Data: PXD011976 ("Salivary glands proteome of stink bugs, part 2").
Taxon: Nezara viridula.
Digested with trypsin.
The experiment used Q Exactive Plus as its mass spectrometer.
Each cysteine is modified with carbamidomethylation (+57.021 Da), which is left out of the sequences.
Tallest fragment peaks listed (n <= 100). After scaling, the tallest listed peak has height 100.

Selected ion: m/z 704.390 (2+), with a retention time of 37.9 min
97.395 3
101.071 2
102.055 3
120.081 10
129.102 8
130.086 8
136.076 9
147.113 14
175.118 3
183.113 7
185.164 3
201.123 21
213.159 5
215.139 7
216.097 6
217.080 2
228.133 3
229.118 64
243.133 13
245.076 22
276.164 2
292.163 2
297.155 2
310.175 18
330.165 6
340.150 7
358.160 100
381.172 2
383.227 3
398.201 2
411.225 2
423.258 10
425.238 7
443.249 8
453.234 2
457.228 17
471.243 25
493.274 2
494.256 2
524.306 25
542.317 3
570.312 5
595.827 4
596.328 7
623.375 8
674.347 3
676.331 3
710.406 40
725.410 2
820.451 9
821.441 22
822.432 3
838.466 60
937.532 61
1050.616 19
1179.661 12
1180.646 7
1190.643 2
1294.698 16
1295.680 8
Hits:
* IDELVQSVTLYK	firm, 99%
Mods: none; Elemental formula: C64H106N14O21; Cleavages seen: 10 of 11; Protein: Cation-transporting ATPase (NEZAVI_LOCUS261, A0A9P0H1E2); Protein positions: 6-17; Species: Nezara viridula; Neutral mass: 1406.765 Da
Interpreted peaks: b3 = 358.160; b2 = 229.118; y8 = 937.532; y7 = 838.466; y6 = 710.406; b4 = 471.243; y4 = 524.306; y7-NH3 = 821.441; internal DE = 245.076; a2 = 201.123; y9 = 1050.616; y2 = 310.175; internal DELV = 457.228; y1 = 147.113; internal EL = 243.133; y10 = 1179.661; y3 = 423.258; y7-H2O = 820.451; imm. Y = 136.076; a4 = 443.249; y1-H2O = 129.102; y1-NH3 = 130.086; y5 = 623.375; internal TL = 215.139; b3-H2O = 340.150; a3 = 330.165; internal QS = 216.097; internal LV = 213.159; b5 = 570.312; internal LV-CO = 185.164; imm. E = 102.055; a5 = 542.317; internal VQ = 228.133; b4-H2O = 453.234; internal DE-CO = 217.080; imm. Q = 101.071; y2-H2O = 292.163; y7-NH3++ = 411.225